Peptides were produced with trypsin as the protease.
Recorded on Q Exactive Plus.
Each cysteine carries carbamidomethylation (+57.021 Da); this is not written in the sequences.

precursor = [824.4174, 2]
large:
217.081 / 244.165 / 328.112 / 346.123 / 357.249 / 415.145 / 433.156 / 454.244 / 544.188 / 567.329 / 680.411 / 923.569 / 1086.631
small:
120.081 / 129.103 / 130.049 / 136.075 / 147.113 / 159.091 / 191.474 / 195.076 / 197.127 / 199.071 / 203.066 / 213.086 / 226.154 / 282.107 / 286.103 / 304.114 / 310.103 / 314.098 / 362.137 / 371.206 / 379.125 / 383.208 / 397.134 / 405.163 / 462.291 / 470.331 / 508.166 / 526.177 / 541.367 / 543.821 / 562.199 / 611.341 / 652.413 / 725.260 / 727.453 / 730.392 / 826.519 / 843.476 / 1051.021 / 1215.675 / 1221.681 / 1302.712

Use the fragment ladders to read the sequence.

From precursor m/z 824.4174 and charge 2+, the neutral mass comes to 1646.820 Da.

y series, read from the C-terminus, starting from water plus a proton (19.018):
y1 147.113: +128.095 = K
y2 244.165: +97.052 = P
y3 357.249: +113.084 = L/I
y4 470.331: +113.082 = L/I
y5 541.367: +71.036 = A
y6 727.453: +186.086 = W
y7 826.519: +99.066 = V
y8 923.569: +97.050 = P
y9 1086.631: +163.062 = Y
y10 1215.675: +129.044 = E
y11 1302.712: +87.037 = S
Spacing between the final y ion and MH+: 345.12 = a gap that this step does not resolve

b-ion series, N-terminus onward, starting at 1.007 (a proton):
b1 130.049: +129.042 = possibly E
b3 346.123: +216.074 = maybe D + T, or E + S; order not shown
b4 433.156: +87.033 = S
b5 562.199: +129.043 = E
b6 725.260: +163.061 = Y

Result: <129.042><216.074>SEYPVWALLPK, incomplete where a mass is shown. L stands for leucine or isoleucine, which have the same mass.

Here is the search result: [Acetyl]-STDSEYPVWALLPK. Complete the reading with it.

The gap of 129.042 is [Acetyl]-S, calculated 129.043.
The gap of 216.074 is TD, calculated 216.075.
Its calculated mass is 1646.819 Da, and the precursor gives 1646.820.

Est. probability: 0.99
Assigned peaks:
129.103  y1-H2O
130.049  b1
136.075  imm Y
147.113  y1
159.091  imm W
197.127  internal PV
199.071  internal TD-H2O
203.066  internal DS
213.086  b2-H2O
217.081  internal TD
226.154  y2-H2O
244.165  y2
286.103  internal TDS-H2O
304.114  internal TDS
328.112  b3-H2O
346.123  b3
357.249  y3
371.206  internal WAL
383.208  internal PVW
405.163  a4
415.145  b4-H2O
433.156  b4
454.244  internal PVWA
462.291  y8²⁺
470.331  y4
541.367  y5
543.821  y9²⁺
544.188  b5-H2O
562.199  b5
567.329  internal PVWAL
680.411  internal PVWALL
725.260  b6
727.453  y6
826.519  y7
923.569  y8
1086.631  y9
1215.675  y10
1302.712  y11